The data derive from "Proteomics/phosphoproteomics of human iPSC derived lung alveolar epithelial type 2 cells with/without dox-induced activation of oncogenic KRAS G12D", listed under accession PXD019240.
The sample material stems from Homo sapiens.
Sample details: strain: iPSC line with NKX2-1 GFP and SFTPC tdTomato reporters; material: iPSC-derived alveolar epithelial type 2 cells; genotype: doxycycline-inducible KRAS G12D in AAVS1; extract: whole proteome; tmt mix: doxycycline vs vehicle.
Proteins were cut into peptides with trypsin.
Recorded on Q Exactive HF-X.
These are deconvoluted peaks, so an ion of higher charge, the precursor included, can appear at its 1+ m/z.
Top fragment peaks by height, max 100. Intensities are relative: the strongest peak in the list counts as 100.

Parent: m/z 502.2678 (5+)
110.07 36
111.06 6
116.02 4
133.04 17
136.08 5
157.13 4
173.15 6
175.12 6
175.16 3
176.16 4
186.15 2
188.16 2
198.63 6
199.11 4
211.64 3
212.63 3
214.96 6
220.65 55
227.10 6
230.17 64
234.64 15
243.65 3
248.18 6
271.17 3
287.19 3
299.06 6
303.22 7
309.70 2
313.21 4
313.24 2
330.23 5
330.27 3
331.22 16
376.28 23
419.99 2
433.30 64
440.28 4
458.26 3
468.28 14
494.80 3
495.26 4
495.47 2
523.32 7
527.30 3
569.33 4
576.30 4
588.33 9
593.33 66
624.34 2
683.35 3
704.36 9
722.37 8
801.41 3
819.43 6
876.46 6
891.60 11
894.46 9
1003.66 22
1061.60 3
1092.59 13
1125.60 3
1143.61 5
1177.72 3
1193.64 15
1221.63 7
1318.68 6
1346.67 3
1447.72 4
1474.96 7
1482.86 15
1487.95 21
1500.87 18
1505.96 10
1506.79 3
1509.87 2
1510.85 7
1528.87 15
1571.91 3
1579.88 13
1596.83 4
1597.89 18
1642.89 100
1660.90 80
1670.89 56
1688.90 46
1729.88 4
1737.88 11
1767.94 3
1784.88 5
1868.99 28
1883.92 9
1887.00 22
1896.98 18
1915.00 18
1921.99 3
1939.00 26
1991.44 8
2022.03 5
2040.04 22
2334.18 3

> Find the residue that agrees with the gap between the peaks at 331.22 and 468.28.
Here the gap is 137.06, a match for histidine (H) with its residue mass of 137.06.

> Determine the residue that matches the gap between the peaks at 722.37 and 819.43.
Taking the difference yields 97.06, in agreement with proline (P), residue mass 97.05.

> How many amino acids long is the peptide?
Residues: 15.

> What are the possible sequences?
#1 (+229.16)-THTGERPYK(+229.16)C(+57.02)PEC(+57.02)GK(+229.16) [confident]

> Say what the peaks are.
110.07 → Imm-H
133.04 → Imm-C(cam)
136.08 → Imm-Y
199.11 → internal PE-CO
227.10 → internal PE
230.17 → whole tag
234.64 → b2++
303.22 → a1
331.22 → b1
376.28 → y1
433.30 → y2
440.28 → a2
468.28 → b2
569.33 → b3
576.30 → y3-NH3
593.33 → y3
704.36 → y4-H2O
722.37 → y4
801.41 → y5-H2O
819.43 → y5
894.46 → b6-NH3
1500.87 → a9
1510.85 → b9-H2O
1528.87 → b9
1596.83 → y9
1660.90 → a10
1670.89 → b10-H2O
1688.90 → b10
1767.94 → b11-H2O
1887.00 → a12
1896.98 → b12-H2O
1915.00 → b12
1939.00 → y12
2022.03 → y13-H2O
2040.04 → y13

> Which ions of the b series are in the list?
b1, b2, b3, b9, b10 and b12.

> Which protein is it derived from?
Zinc finger protein 629 (ZNF629, Q9UEG4), residues 395 to 409.